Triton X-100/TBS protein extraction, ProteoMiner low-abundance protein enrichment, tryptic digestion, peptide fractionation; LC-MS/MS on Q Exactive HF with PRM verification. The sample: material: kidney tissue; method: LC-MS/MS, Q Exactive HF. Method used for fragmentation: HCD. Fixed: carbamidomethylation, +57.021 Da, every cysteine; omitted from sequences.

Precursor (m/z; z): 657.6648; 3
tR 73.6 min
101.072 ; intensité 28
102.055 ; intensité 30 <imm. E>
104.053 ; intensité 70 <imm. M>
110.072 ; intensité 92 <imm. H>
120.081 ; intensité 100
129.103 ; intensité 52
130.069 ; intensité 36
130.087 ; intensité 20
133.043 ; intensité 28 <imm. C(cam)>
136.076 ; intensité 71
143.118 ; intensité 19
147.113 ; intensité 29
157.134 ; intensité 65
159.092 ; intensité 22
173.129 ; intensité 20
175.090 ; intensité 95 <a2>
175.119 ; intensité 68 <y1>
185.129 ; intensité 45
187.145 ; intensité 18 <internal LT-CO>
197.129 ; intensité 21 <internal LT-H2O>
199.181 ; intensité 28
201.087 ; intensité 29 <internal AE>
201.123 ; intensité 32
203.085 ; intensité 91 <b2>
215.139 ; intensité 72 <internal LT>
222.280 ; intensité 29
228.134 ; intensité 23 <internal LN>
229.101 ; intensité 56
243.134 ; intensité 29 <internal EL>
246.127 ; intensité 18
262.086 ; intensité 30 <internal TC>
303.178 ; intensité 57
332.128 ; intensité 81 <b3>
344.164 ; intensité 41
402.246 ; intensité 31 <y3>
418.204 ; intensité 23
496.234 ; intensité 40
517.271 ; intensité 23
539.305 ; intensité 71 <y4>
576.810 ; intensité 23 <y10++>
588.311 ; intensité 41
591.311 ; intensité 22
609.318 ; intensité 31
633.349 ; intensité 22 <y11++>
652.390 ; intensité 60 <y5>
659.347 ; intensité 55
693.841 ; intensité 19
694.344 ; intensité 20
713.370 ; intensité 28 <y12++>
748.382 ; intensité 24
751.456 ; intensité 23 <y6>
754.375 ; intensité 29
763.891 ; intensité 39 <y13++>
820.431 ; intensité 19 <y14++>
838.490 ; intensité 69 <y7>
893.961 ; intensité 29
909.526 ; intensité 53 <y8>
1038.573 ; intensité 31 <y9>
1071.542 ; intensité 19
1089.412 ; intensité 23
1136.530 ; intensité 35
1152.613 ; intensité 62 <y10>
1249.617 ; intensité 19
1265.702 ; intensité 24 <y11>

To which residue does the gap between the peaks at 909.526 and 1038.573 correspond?
It works out to 129.047, which fits glutamate (E) (residue mass 129.043).

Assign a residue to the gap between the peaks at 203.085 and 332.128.
The step is 129.043; glutamate (E) has residue mass 129.043 and matches it.

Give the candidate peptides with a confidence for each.
MAELTCLNEASVLHNLR (near certain)

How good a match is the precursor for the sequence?
The error is +0.6 ppm, given a calculated m/z of 657.6644.

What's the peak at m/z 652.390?
m/z 652.390 = y5; the last 5 residues (LHNLR), charge 1+.

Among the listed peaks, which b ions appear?
b2 and b3.